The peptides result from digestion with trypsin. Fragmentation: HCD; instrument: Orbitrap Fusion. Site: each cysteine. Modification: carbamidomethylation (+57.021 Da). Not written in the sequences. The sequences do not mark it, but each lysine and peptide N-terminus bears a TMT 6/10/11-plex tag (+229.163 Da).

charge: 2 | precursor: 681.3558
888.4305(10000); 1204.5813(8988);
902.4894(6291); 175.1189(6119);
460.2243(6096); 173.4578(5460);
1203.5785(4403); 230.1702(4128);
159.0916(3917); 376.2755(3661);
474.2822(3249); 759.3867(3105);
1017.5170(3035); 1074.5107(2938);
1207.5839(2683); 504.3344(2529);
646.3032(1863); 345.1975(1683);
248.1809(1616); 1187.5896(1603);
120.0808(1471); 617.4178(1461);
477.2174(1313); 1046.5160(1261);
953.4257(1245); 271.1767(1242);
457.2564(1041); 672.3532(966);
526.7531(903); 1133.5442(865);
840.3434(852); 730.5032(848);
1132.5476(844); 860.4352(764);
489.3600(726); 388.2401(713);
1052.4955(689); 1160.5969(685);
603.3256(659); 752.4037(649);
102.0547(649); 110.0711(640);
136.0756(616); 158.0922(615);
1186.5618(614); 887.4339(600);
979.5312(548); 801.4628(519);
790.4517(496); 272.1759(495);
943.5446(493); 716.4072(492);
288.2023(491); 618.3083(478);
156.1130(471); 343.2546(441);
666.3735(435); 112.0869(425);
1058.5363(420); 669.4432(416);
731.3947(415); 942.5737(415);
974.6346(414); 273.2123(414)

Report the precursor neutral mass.
Result 1360.697 Da; calc: (m/z − 1.00728) × 2.

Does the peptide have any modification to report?
None to report.

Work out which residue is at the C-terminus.
Residue: arginine (R).

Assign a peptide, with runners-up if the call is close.
DDWLEWLR
How sure: 99%
Lower-ranked matches: -

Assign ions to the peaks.
y1: 175.1189
y2: 288.2023
y3: 474.2822
y4: 603.3256
y5: 716.4072
y6: 902.4894
y7: 1017.5170
b1: 345.1975
b2: 460.2243
b3: 646.3032
b4: 759.3867
b5: 888.4305
b6: 1074.5107
b7: 1187.5896
y1-NH3: 158.0922
y2-NH3: 271.1767
y3-NH3: 457.2564
a3: 618.3083
a4: 731.3947
a5: 860.4352
a6: 1046.5160
p-H2O^2+: 672.3532
imm E: 102.0547
imm R-NH3: 112.0869
imm W: 159.0916
tag ion: 230.1702

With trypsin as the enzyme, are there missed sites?
No missed cleavages.